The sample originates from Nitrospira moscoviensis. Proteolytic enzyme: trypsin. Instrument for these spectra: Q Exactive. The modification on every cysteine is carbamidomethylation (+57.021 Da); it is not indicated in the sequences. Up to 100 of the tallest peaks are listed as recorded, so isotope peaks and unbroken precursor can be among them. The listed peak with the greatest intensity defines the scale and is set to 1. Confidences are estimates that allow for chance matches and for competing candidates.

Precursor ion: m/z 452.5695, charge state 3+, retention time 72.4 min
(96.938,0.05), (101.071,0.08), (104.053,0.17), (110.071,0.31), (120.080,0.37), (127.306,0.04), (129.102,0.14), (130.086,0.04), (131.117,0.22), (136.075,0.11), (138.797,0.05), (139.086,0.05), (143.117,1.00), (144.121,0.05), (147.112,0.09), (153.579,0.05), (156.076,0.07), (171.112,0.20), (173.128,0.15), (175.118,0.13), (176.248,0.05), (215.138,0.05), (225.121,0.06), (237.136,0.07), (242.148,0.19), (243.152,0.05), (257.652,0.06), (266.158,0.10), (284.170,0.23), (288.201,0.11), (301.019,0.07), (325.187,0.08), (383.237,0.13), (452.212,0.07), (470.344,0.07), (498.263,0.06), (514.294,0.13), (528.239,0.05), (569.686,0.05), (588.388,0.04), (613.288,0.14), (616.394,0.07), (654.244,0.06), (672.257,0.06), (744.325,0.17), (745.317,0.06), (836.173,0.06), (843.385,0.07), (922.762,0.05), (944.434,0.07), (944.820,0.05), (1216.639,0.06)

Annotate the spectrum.
147.112 -> y1; 284.170 -> y2; 383.237 -> y3; 498.263 -> y4; 613.288 -> y5; 744.325 -> y6; 944.434 -> y8; 171.112 -> b2; 129.102 -> y1-H2O; 130.086 -> y1-NH3; 266.158 -> y2-H2O; 528.239 -> y9-NH3²⁺; 143.117 -> a2; 242.148 -> int LQ; 101.071 -> imm Q; 104.053 -> imm M; 110.071 -> imm H; 144.121 -> a2 isotope; 243.152 -> int LQ isotope

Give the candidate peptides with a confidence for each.
GLLQTVMDDVHK 99%

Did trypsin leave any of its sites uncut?
It has none.